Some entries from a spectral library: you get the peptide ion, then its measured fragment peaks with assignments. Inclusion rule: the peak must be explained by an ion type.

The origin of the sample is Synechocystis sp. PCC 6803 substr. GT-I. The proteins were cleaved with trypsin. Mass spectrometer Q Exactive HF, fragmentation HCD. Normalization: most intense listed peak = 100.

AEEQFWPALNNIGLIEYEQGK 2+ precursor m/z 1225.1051
201.09 9 b_2
204.13 4 y_2
240.10 6 internal EQ-18
258.11 10 internal EQ
330.13 6 b_3
332.19 6 y_3
334.16 6 internal FW
458.19 9 b_4
461.24 5 y_4
510.27 3 internal PALNN
577.26 6 a_5
587.25 4 b_5-18
588.23 4 b_5-17
605.26 22 b_5
623.35 5 internal PALNNI
624.30 10 y_5
753.34 15 y_6
763.34 5 a_6
773.33 4 b_6-18
791.34 18 b_6
829.94 6 y_15^2+
866.43 11 y_7
922.98 8 y_16^2+
979.51 5 y_8
1036.53 26 y_9
1149.62 7 y_10
1263.66 7 y_11
1377.70 17 y_12
1490.78 8 y_13
1561.83 6 y_14
1640.88 4 y_15-18
1641.85 11 y_15-17
1658.88 100 y_15
1827.93 3 y_16-17
1844.96 15 y_16
1992.03 4 y_17
Confidence in the match: 0.99

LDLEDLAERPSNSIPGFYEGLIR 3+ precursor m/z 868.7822
183.15 2 internal IP-28
201.12 6 a_2
211.14 4 internal IP
229.12 10 b_2
243.13 5 internal LE
302.15 4 internal PGF
342.20 6 b_3
358.16 6 internal DLE
386.17 2 internal PSNS
458.31 6 y_4
471.25 4 b_4
473.19 3 internal DLED
526.28 29 y_9^2+
568.26 3 b_5-18
586.27 7 b_5
587.35 4 y_5
699.36 3 b_6
711.85 5 b_13-18^2+
720.85 6 b_13^2+
750.42 9 y_6
853.45 4 y_15^2+
897.48 7 y_7
917.98 6 y_16^2+
953.50 13 y_17^2+
1010.04 10 y_18^2+
1051.56 100 y_9
1055.54 10 b_9
1067.55 15 y_19^2+
1132.07 9 y_20^2+
1188.61 6 y_21^2+
1246.13 3 y_22^2+
1246.63 5 y_22^2+ M+1
1422.68 6 b_13-18
1440.70 13 b_13
1553.78 17 b_14
Confidence in the match: 0.99

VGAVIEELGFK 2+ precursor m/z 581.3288
86.10 21 imm. L/I
120.08 2 imm. F
129.07 2 internal GA
129.10 11 a_2
130.09 3 y_1-17
143.12 21 internal AV-28
147.11 9 y_1
157.10 64 b_2
171.11 8 internal AV
185.16 6 internal VI-28
200.14 3 a_3
213.16 3 internal VI
228.13 96 b_3
243.13 5 internal IE
259.09 1 internal EE
294.18 8 y_2
299.21 34 a_4
327.20 14 b_4
341.22 6 internal GAVI
351.20 24 y_3
372.18 9 internal IEE
418.23 3 y_7^2+
464.29 22 y_4
575.32 2 y_5-18
593.33 17 y_5
704.36 5 y_6-18
722.37 53 y_6
835.46 100 y_7
934.52 32 y_8
1005.56 13 y_9
1062.58 43 y_10
Confidence in the match: 0.99

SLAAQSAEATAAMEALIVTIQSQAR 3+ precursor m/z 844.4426
175.12 8 y_1
201.09 5 internal AE
201.12 16 b_2
246.16 9 y_2
261.09 12 internal ME
272.16 19 b_3
332.13 13 internal AME
343.20 10 b_4
374.21 8 y_3
403.16 5 internal AAME
461.25 23 y_4
471.26 7 b_5
540.28 3 b_6-18
558.29 5 b_6
571.29 3 y_5-18
572.28 2 y_5-17
589.31 34 y_5
629.32 6 b_7
702.39 36 y_6
758.37 5 b_8
786.41 2 y_7-17
803.44 86 y_7
829.40 2 b_9
885.48 5 y_8-17
902.51 100 y_8
912.44 6 b_10-18
930.45 6 b_10
983.48 8 b_11-18
1001.49 6 b_11
1015.59 54 y_9
1054.52 7 b_12-18
1072.53 20 b_12
1128.67 21 y_10
1199.71 11 y_11
1328.75 7 y_12
1385.63 2 b_15-18
1403.64 5 b_15
Confidence in the match: 0.99

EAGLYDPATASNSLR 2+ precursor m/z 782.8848
136.08 14 imm. Y
143.12 9 internal GL-28
171.11 5 internal GL
173.09 2 a_2
175.12 3 y_1
183.08 10 b_2-18
201.09 3 b_2
240.10 5 b_3-18
258.11 20 b_3
279.10 3 internal YD
343.20 13 a_4
353.18 10 b_4-18
371.19 9 b_4
375.23 1 y_3
392.18 2 internal LYD
449.20 2 internal GLYD
449.74 2 y_9-18^2+
458.75 6 y_9^2+
516.25 2 b_5-18
576.31 7 y_5
647.35 7 y_6
649.28 2 b_6
748.40 7 y_7
819.43 2 y_8
898.47 2 y_9-18
899.46 1 y_9-17
916.49 100 y_9
1031.51 32 y_10
1194.58 28 y_11
1364.68 2 y_13
Confidence in the match: 0.99

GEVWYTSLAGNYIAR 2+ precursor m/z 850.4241
136.08 6 imm. Y
159.08 6 a_2
159.09 45 imm. W
175.12 11 y_1
187.07 21 b_2
229.12 4 internal EV
246.16 8 y_2
258.14 4 a_3
258.16 6 internal VW-28
265.12 1 internal YT
286.14 26 b_3
286.16 11 internal VW
322.16 13 internal WY-28
350.15 7 internal WY
359.24 7 y_3
433.18 2 internal WYT-18
444.22 8 a_4
451.20 3 internal WYT
472.22 17 b_4
522.30 5 y_4
605.81 2 y_11-18^2+
607.29 5 a_5
635.29 6 b_5
636.35 5 y_5
693.37 53 y_6
736.33 1 b_6
764.41 63 y_7
877.49 26 y_8
946.51 1 y_9-18
964.52 58 y_9
989.47 1 b_9-18
1047.56 2 y_10-18
1048.55 2 y_10-17
1065.57 100 y_10
1210.62 7 y_11-18
1228.63 79 y_11
1396.70 3 y_12-18
1414.72 21 y_12
Confidence in the match: 0.99